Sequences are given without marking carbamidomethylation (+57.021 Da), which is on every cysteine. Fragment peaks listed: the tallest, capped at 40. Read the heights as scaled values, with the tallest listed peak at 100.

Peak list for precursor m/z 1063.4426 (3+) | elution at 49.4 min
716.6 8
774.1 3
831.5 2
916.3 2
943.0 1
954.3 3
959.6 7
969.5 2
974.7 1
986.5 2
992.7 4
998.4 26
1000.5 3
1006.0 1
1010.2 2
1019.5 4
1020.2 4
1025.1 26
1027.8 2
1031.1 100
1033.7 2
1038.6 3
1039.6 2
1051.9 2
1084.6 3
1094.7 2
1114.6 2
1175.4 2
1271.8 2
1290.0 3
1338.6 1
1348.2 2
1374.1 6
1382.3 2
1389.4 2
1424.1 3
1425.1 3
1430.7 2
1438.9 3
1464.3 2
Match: TLLS(+79.97)DTET(+79.97)ECGCDDSKTDISWLKEPK
Estimated confidence: doubtful, 30%
Close rivals: TLLS(+79.97)DT(+79.97)ETECGCDDSKTDISWLKEPK, doubtful, 30%; TLLSDT(+79.97)ET(+79.97)ECGCDDSKTDISWLKEPK, doubtful, 10%; T(+79.97)LLSDTET(+79.97)ECGCDDSKTDISWLKEPK, doubtful, 5%; something unlisted, doubtful, 25%
Same sequence; the site is what is uncertain.
Explained peaks, taking the likeliest candidate: 716.6: y12²⁺; 774.1: y13²⁺; 831.5: y14²⁺; 1000.5: y8; 1020.2: y17²⁺; 1031.1: p-H3PO4³⁺; 1084.6: y18²⁺; 1094.7: b18²⁺; 1290.0: y21²⁺; 1382.3: y23-H3PO4²⁺; 1424.1: b24-H3PO4²⁺; 1438.9: y24-H3PO4²⁺

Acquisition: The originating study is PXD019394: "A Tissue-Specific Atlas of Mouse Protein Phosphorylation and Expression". Source species: Mus musculus. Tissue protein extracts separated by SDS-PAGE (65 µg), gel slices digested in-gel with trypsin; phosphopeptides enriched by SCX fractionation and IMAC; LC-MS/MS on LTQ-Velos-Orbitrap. The sample: run type: fraction series; material: testis; extract: phosphopeptides, SCX-IMAC enrichment; fraction: 9. Protease: trypsin. Which fragmentation method? CID. Fragment tolerance: 0.5 m/z.